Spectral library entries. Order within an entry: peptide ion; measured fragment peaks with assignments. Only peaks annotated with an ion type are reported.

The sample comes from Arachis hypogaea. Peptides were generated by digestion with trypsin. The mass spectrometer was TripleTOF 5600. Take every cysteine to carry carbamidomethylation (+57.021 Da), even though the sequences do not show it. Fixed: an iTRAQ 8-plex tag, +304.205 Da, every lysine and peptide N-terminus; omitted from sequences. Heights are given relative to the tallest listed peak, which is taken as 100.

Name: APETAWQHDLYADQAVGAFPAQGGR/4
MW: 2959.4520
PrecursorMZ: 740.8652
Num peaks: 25
110.072 23 immonium H
136.076 25 immonium Y
158.092 10 y(1)-NH3
159.094 25 immonium W
175.121 12 y(1)
253.092 15 int. HD
305.216 22 cleaved tag
376.247 100 b(1)
400.198 9 y(4)-NH3
417.221 9 y(4)
585.307 91 y(6)
613.312 11 b(8)++
670.841 22 b(9)++
703.392 11 b(4)
727.385 22 b(10)++
732.372 20 y(7)
774.436 19 b(5)
808.920 17 b(11)++
860.425 73 y(9)
959.489 23 y(10)
960.521 15 b(6)
1030.546 11 y(11)
1088.579 23 b(7)
1340.627 46 b(9)
1687.850 16 b(12)
Assignment confidence: high

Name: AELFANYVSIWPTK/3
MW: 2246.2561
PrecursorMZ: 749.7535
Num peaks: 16
136.077 75 immonium Y
325.216 14 y(3)++
376.247 42 b(1)
451.308 63 y(1)
477.294 16 a(2)
505.289 52 b(2)
590.376 25 a(3)
618.371 74 b(3)
649.425 47 y(3)
737.443 17 a(4)
765.442 56 b(4)
835.486 52 y(4)
836.467 40 b(5)
950.518 100 b(6)
1113.584 35 b(7)
1281.681 47 b(9)-H2O
Assignment confidence: high